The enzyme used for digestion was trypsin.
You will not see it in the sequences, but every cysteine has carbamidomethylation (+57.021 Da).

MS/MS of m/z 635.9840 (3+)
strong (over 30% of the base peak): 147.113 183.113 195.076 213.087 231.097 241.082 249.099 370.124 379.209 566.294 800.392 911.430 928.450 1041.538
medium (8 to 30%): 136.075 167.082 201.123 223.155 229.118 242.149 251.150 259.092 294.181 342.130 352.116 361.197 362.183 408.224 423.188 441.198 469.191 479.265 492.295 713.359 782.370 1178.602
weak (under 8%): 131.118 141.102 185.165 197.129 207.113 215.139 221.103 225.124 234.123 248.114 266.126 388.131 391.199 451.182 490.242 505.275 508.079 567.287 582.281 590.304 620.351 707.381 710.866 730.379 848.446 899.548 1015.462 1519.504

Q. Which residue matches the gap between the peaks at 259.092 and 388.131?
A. Taking the difference yields 129.039, in agreement with glutamate (E), residue mass 129.043.

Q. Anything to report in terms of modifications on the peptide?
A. No modifications to list.

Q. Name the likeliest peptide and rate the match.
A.
* EEEVLQHLQSFSANFK, probability 99%

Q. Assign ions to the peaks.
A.
- y1, 147.113
- int. EV-CO, 201.123
- int. HL-CO, 223.155
- int. EV, 229.118
- a2, 231.097
- b2-H2O, 241.082
- int. LQ, 242.149
- int. HL, 251.150
- b2, 259.092
- int. QH, 266.126
- y2, 294.181
- b3-H2O, 370.124
- int. LQH, 379.209
- b3, 388.131
- y3-NH3, 391.199
- y3, 408.224
- b4-H2O, 469.191
- y4, 479.265
- int. LQHL, 492.295
- y5, 566.294
- b5-H2O, 582.281
- y6, 713.359
- y7, 800.392
- y8-NH3, 911.430
- y8, 928.450
- y9, 1041.538
- y10, 1178.602

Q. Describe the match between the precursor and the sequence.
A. The mass error is +1.7 ppm, as the calculated m/z is 635.9829.